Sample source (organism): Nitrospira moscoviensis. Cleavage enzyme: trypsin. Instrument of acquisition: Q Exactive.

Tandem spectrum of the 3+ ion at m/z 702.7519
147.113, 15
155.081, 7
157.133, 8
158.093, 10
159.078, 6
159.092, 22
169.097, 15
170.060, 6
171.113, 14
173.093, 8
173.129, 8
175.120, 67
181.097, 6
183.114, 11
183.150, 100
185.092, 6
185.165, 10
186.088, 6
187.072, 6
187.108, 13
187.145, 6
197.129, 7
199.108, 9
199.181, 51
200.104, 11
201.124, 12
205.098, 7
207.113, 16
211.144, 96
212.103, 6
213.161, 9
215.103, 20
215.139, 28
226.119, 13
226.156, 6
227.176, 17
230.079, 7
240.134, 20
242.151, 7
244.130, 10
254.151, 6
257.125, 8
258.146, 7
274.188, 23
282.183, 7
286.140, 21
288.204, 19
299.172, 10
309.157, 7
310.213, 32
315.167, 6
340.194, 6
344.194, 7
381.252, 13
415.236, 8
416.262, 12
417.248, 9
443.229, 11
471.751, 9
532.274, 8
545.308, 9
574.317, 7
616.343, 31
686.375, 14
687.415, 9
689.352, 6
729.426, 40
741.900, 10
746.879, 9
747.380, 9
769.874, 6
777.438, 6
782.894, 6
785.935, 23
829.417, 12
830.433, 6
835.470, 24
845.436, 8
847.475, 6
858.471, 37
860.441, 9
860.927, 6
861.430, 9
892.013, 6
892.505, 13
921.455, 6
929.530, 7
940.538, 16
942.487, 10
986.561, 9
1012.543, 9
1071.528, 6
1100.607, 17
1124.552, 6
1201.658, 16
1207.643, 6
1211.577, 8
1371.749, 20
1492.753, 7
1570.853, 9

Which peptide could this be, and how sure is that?
LLPLVAQGLTNKEIAEQLR
How sure: 0.99
Other contenders: none close

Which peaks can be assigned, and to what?
158.09 y1-NH3, 175.12 y1, 199.18 a2, 227.18 b2, 257.13 internal-AQG, 288.20 y2, 299.17 internal-VAQ, 310.21 internal-PLV, 344.19 internal-TNK, 381.25 internal-PLVA, 416.26 y3, 545.31 y4, 616.34 y5, 686.38 y12^2, 729.43 y6, 741.90 y13-NH3^2, 785.94 y14^2, 835.47 y15^2, 858.47 y7, 892.01 y16^2, 940.54 y17^2, 986.56 y8, 1100.61 y9, 1201.66 y10, 1371.75 y12, 1570.85 y14
Probable second peptide in the scan: ASVGVIGGSGLYDIEGLKDVR, charge 3, m/z 702.38; its peaks: 159.08 b2, 258.15 b3, 274.19 y2, 315.17 b4, 687.42 y6, 1207.64 y10